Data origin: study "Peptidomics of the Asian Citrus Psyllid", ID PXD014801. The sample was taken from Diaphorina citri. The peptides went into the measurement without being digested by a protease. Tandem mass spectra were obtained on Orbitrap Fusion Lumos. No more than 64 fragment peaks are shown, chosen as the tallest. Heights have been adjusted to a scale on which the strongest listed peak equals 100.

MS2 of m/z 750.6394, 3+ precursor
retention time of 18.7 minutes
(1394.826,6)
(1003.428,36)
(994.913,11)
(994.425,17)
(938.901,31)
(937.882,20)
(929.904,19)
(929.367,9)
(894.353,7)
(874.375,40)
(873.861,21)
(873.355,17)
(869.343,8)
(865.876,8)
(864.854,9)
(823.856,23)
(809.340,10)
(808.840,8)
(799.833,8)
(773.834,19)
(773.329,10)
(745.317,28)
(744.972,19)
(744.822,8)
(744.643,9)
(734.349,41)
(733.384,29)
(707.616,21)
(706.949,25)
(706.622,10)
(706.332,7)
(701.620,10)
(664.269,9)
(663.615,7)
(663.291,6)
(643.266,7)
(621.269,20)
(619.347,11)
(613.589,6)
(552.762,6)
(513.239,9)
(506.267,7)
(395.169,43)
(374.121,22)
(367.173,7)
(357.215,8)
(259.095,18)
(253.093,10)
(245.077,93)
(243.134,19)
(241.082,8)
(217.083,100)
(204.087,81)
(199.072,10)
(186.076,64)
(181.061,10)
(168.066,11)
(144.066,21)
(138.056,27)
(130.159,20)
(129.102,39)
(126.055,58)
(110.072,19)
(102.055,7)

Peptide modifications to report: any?
No modifications to list.

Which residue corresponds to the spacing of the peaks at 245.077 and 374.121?
A difference of 129.044 is observed; it matches glutamate (E), residue mass 129.043.

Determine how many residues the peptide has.
Peptide length = 19 residues.

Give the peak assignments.
ion	m/z
y4	513.239
y7 +EHD	894.353
y12^2	744.822
y13^2 +G	773.329
y14^2 +T	823.856
y15^2 +T	874.375
y16^2 +E	938.901
y17^2 +E	1003.428
b2 +DE	245.077
b3 +E	374.121
b15^2	869.343
b16^2 +H	937.882
y2-H2O	243.134
y15-NH3^2	865.876
y16-H2O^2	929.904
y17-H2O^2	994.425
y17-NH3^2	994.913
b8-NH3	873.355
b16-NH3^2	929.367
a2	217.083
parent-H2O^3	744.643
parent-NH3^3	744.972
internal EE-H2O	241.082
internal HD	253.093
internal EE	259.095
imm E	102.055
imm H	110.072
y13^2 isotope	773.834

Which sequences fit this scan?
DEEETTGKAEEHEHDHDEL
Confidence: 99%

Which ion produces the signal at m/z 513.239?
That peak, m/z 513.239, is y4: the last 4 residues (HDEL), charge 1+.

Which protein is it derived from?
Calreticulin (LOC103507061, A0A3Q0IT49), residues 361 to 379.